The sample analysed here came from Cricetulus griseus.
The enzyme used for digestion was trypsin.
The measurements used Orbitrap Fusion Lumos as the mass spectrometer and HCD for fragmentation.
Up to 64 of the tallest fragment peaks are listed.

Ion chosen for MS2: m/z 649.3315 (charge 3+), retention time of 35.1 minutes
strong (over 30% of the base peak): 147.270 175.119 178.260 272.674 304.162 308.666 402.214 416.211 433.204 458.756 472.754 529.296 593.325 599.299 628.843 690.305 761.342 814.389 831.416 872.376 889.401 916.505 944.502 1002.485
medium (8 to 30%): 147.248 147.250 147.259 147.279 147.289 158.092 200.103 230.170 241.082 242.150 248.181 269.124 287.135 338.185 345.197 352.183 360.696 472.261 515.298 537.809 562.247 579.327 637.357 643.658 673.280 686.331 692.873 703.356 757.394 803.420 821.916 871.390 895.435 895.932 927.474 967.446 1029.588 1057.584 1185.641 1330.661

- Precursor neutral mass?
  It comes to 1944.973 Da, via (m/z − 1.00728) × 3.

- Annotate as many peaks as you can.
  158.092 is y1-NH3 | 175.119 is y1 | 200.103 is internal QA | 230.170 is whole tag | 242.150 is b2-H2O 2+ | 287.135 is y2-NH3 | 304.162 is y2 | 308.666 is b3 2+ | 345.197 is b1 | 352.183 is b4 2+ | 416.211 is b5 2+ | 433.204 is y3 | 472.754 is b6 2+ | 529.296 is b7 2+ | 562.247 is y4 | 593.325 is b8 2+ | 599.299 is b3-NH3 | 628.843 is b9 2+ | 643.658 is parent-NH3 3+ | 673.280 is y5-NH3 | 686.331 is b4-NH3 | 690.305 is y5 | 692.873 is b10 2+ | 703.356 is b4 | 757.394 is b11 2+ | 761.342 is y6 | 803.420 is a5 | 814.389 is b5-NH3 | 821.916 is b12 2+ | 831.416 is b5 | 871.390 is y7-H2O | 872.376 is y7-NH3 | 889.401 is y7 | 916.505 is a6 | 927.474 is b6-NH3 | 944.502 is b6 | 1002.485 is y8 | 1029.588 is a7 | 1057.584 is b7 | 1185.641 is b8 | 1330.661 is y11

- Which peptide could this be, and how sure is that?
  {"[TMT6plex]-DRDSQILQAQEEER": "99%"}

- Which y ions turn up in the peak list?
  y1, y2, y3, y4, y5, y6, y7, y8 and y11.

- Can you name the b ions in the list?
  b1, b3, b4, b5, b6, b7, b8, b9, b10, b11 and b12.